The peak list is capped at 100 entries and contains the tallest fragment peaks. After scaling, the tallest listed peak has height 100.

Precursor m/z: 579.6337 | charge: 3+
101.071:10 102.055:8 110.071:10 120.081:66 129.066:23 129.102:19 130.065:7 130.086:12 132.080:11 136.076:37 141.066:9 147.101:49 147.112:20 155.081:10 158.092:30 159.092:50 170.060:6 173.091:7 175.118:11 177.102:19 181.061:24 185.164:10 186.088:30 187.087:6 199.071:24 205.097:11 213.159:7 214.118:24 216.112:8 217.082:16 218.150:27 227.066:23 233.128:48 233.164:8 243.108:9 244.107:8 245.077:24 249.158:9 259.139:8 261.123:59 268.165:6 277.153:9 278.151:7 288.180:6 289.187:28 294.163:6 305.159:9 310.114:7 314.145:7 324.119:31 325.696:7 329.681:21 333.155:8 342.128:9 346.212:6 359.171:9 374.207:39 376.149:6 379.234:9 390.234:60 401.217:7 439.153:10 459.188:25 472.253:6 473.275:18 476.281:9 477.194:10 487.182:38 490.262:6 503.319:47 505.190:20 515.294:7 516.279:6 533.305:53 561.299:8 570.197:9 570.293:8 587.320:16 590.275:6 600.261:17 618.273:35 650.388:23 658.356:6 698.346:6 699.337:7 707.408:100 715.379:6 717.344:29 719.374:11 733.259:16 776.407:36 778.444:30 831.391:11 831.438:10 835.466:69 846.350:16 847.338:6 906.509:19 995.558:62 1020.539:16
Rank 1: EDPYLVNAGAGFITAAK
Conf.: 0.99
Other candidates: n/a
PTMs: none | Precursor error: +0.7 ppm | Bonds covered: 15 of 16 | Order taken from the database: E1-D2
Interpreted peaks:
- 707.408: y7
- 835.466: y9
- 120.081: Imm-F
- 390.234: y4
- 261.123: PY internal
- 233.128: PY-CO internal
- 503.319: y5
- 374.207: PYL internal
- 487.182: b4-H2O
- 136.076: Imm-Y
- 618.273: b5
- 324.119: b3-H2O
- 778.444: y8
- 186.088: NA internal
- 158.092: NA-CO internal
- 717.344: b6
- 289.187: y3
- 218.150: y2
- 245.077: b2
- 214.118: VN internal
- 227.066: b2-H2O
- 129.066: AG internal
- 650.388: y6
- 147.112: y1
- 505.190: b4
- 177.102: GF-CO internal
- 906.509: y10
- 129.102: y1-H2O
- 473.275: PYLV internal
- 600.261: b5-H2O
- 1020.539: y11
- 587.320: PYLVN internal
- 217.082: a2
- 130.086: y1-NH3
- 205.097: GF internal
- 831.391: b7
- 477.194: a4
- 185.164: LV-CO internal
- 155.081: TA-H2O internal
- 101.071: AG-CO internal
- 249.158: YL-CO internal
- 243.108: NAG internal
- 342.128: b3
- 277.153: YL internal
- 333.155: GAGF internal
- 102.055: a1
- 173.091: TA internal
- 325.696: y6^2
- 699.337: b6-H2O
- 213.159: LV internal
- 314.145: NAGA internal
- 376.149: DPY internal
- 490.262: YLVN internal
- 658.356: PYLVNA internal
Probably co-isolated: GDHEMYLLGWGTVTR (3+, m/z 578.95): y1 175.118, b3 310.114, b4 439.153, y4 476.281, y5 533.305, b5 570.197, b6 733.259, y7 776.407, b7 846.350

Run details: Protease: trypsin. Instrument and fragmentation method: Q Exactive HF, HCD.